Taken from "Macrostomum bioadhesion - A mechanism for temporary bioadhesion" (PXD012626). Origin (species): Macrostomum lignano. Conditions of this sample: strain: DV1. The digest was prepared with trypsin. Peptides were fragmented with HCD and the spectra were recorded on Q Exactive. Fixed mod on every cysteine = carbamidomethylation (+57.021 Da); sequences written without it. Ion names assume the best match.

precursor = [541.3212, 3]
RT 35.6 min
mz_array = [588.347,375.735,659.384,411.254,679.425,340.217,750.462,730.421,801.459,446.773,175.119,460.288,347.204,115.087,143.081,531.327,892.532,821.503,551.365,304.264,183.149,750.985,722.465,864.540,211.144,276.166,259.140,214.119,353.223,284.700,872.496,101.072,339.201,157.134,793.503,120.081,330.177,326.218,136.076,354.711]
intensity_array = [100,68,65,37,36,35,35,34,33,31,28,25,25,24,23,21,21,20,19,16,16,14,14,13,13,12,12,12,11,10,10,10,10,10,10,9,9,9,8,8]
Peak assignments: [(175.12, "y1"), (276.17, "y2"), (347.20, "y3"), (460.29, "y4"), (531.33, "y5"), (588.35, "y6"), (659.38, "y7"), (730.42, "y8"), (801.46, "y9"), (872.50, "y10"), (551.37, "b5"), (679.43, "b6"), (340.22, "b6²⁺"), (750.46, "b7"), (375.74, "b7²⁺"), (821.50, "b8"), (411.25, "b8²⁺"), (892.53, "b9"), (446.77, "b9²⁺"), (259.14, "y2-NH3"), (330.18, "y3-NH3"), (157.13, "a2"), (722.47, "a7"), (793.50, "a8"), (864.54, "a9"), (115.09, "internal AA-CO"), (143.08, "internal AA"), (183.15, "internal PL-CO"), (211.14, "internal PL"), (214.12, "internal AAA"), (339.20, "internal PLQ"), (101.07, "imm Q")]
Assignment: LARPLQAAAAAGALATR
Match probability: 99%
Elemental formula: C70H124N24O20
Monoisotopic mass: 1620.9424 Da
Precursor mass error: -0.4 ppm
Share of listed intensity explained: 91%
Backbone bonds with an ion: 12 of 16
Neutral mass: 1620.942 Da